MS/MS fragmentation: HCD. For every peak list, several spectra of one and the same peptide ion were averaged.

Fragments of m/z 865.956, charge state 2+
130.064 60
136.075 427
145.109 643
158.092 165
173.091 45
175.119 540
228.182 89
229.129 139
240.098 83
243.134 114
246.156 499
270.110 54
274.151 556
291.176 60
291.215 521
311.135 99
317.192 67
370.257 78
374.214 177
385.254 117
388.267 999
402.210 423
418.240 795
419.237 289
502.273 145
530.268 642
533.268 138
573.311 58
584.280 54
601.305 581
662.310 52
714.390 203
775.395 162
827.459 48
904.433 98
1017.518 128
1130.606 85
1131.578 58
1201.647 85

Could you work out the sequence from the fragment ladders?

Charge 2+ and m/z 865.956 put the neutral mass of the precursor at 1729.897 Da.

y series, read from the C-terminus, beginning at water plus a proton (19.018):
y1 175.119: +156.101 = R
y2 246.156: +71.037 = A
y3 317.192: +71.036 = A
y4 418.240: +101.048 = T
y5 533.268: +115.028 = D
y6 662.310: +129.042 = E
y7 775.395: +113.085 = L/I
y8 904.433: +129.038 = E
y9 1017.518: +113.085 = L/I
y10 1130.606: +113.088 = L/I
y11 1201.647: +71.041 = A
Intact peptide (MH+) less the final y ion: 529.26 = a gap (residues unknown)

b ladder, starting at 1.007 for a proton, read from the N-terminus:
b1 274.151: +273.144 = E with the terminal +144.10
b2 402.210: +128.059 = Q
b3 530.268: +128.058 = Q
b4 601.305: +71.037 = A
b5 714.390: +113.085 = L/I

With a calculated mass of 1729.897 Da, [iTRAQ4plex]-EQQALLELEDTAAR is the matched peptide. Caveat: nothing in these steps tells L from I.

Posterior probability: 0.99
Peaks accounted for:
145.109  whole tag
158.092  y1-NH3
173.091  TA internal
175.119  y1
229.129  y2-NH3
243.134  LE internal
246.156  y2
274.151  b1
317.192  y3
374.214  a2
402.210  b2
418.240  y4
419.237  y4 iso1
502.273  a3
530.268  b3
533.268  y5
573.311  a4
584.280  b4-NH3
601.305  b4
662.310  y6
714.390  b5
775.395  y7
904.433  y8
1017.518  y9
1130.606  y10
1201.647  y11